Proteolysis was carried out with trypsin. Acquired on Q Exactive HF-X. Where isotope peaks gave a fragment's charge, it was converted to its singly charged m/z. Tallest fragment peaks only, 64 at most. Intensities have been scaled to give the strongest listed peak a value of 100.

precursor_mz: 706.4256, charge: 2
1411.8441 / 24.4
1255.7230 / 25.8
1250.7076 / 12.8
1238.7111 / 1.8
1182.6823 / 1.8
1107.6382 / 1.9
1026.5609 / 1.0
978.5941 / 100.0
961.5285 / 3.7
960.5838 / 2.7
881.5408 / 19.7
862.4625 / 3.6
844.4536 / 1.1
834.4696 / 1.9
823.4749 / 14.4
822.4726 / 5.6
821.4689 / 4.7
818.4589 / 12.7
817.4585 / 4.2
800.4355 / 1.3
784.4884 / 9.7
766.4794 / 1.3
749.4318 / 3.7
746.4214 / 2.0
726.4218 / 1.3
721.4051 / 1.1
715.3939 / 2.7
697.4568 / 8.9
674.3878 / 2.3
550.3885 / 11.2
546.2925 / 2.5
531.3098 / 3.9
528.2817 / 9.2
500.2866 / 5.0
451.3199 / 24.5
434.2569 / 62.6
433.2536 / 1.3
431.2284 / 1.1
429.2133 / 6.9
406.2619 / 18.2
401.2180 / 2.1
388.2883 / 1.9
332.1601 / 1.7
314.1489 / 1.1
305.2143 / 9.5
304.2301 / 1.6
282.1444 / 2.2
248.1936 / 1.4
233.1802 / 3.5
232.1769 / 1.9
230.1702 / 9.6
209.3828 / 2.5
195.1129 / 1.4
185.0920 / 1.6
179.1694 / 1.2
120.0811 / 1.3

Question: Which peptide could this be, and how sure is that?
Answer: (+304.21)-EPPSFVK(+304.21)
Reliability: 99%
Lower-ranked matches: none close

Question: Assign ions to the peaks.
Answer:
- Imm-F, 120.0811
- int PS, 185.0920
- int PP, 195.1129
- int PPS, 282.1444
- intact tag, 305.2143
- int PSF-H2O, 314.1489
- int PSF, 332.1601
- a1, 406.2619
- int PPSF, 429.2133
- int PSFV, 431.2284
- b1, 434.2569
- y1, 451.3199
- int PPSFV, 528.2817
- b2, 531.3098
- y2, 550.3885
- y3, 697.4568
- b4, 715.3939
- y4-H2O, 766.4794
- y4, 784.4884
- a5, 834.4696
- b5-H2O, 844.4536
- b5, 862.4625
- y5, 881.5408
- y6-H2O, 960.5838
- b6, 961.5285
- y6, 978.5941
- precursor, 1411.8441

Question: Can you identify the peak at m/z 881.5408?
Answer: What appears at m/z 881.5408 is y5, namely the last 5 residues (PSFVK), charge 1+.

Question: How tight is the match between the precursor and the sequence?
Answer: We calculate m/z 706.4257, so the error is -0.1 ppm.

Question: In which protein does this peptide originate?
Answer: Titin (TTN, A0A9F5I8Y1), residues 5442 to 5448.